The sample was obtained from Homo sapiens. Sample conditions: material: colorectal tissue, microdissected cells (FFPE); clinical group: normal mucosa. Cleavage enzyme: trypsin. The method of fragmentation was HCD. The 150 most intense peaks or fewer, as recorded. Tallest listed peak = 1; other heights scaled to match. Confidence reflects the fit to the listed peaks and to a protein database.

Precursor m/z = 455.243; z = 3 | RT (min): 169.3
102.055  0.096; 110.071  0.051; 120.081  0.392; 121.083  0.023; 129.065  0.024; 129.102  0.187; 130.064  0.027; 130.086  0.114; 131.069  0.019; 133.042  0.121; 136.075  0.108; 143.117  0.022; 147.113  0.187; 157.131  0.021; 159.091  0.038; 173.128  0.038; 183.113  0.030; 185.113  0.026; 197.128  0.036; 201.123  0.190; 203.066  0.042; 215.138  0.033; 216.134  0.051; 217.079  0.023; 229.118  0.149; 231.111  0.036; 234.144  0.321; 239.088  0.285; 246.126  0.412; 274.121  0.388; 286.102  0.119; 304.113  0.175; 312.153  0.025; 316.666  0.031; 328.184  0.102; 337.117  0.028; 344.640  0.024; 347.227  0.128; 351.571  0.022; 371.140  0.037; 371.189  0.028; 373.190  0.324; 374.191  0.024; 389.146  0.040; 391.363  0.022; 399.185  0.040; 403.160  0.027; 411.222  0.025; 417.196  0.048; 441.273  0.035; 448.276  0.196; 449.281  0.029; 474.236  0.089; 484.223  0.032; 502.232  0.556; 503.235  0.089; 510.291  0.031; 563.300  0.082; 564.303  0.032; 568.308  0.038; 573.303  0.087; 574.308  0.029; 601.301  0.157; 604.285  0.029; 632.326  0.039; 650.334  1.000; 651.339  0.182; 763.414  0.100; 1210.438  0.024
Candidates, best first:
#1 C[Carbamidomethyl]IVEVISDTLSK: almost certain
Mods: carbamidomethylation on C1; Formula: C58H102N14O21S; Intensity explained: 80%; Backbone bonds with an ion: 10 of 11; Protein match: Chromogranin-A (CHGA, P10645); Protein's organism: Homo sapiens; Neutral mass: 1362.707 Da; Stretches of unproven order: C1-I2
Ion assignments: 147.113 [y1]; 234.144 [y2]; 347.227 [y3]; 448.276 [y4]; 563.300 [y5]; 650.334 [y6]; 763.414 [y7]; 274.121 [b2]; 373.190 [b3]; 502.232 [b4]; 601.301 [b5]; 129.102 [y1-H2O]; 130.086 [y1-NH3]; 216.134 [y2-H2O]; 632.326 [y6-H2O]; 316.666 [y6-H2O++]; 484.223 [b4-H2O]; 133.042 [a1]; 246.126 [a2]; 474.236 [a4]; 573.303 [a5]; 173.128 [internal IS-CO]; 183.113 [internal IS-H2O]; 197.128 [internal TL-H2O]; 201.123 [internal IS]; 203.066 [internal SD]; 215.138 [internal TL]; 217.079 [internal DT]; 229.118 [internal VE]; 286.102 [internal SDT-H2O]; 304.113 [internal SDT]; 328.184 [internal VEV]; 417.196 [internal ISDT]; 441.273 [internal IVEV]; 102.055 [immonium E]; 374.191 [b3 M+1]; 449.281 [y4 M+1]; 503.235 [b4 M+1]; 564.303 [y5 M+1]; 574.308 [a5 M+1]; 651.339 [y6 M+1]